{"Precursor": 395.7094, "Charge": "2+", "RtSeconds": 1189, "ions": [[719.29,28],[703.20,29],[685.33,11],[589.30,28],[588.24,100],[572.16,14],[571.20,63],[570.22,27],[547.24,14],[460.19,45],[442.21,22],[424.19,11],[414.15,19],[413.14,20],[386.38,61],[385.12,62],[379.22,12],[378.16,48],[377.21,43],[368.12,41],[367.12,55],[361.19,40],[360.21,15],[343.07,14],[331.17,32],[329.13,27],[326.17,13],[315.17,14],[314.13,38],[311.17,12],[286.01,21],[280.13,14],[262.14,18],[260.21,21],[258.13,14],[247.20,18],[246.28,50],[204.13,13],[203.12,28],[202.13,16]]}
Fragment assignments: b2 203.12, y2 260.21, y3 or b3 331.17, y6(2+) 360.21, precursor-18(2+) 386.38, b4-18 or y4-18 442.21, y4 or b4 460.19, y5 588.24, y5 iso1 589.30, y6 719.29
ID: AMQEAIK
Confidence: secure
Mods: none; Chemical formula: C33H59N9O11S; Calculated monoisotopic mass: 789.4055 Da; Share of listed intensity explained: 32%; Cleavages seen: 3 of 6; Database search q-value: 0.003; Source protein: 3-oxoacyl-[acyl-carrier-protein] synthase 2 (fabF, O34340); Taxon: Bacillus subtilis; Order not shown by the fragments: Q3-A5, I6-K7

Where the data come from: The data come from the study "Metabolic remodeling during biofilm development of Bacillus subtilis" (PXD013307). Species sampled: Bacillus subtilis subsp. subtilis NCIB 3610 = ATCC 6051 = DSM 10. Experimental condition: strain: NCIB 3610; material: pellicle biofilm cells; time: 28 h. For digestion, trypsin was used. Fragmentation = HCD. Fragment tolerance: 0.5 m/z.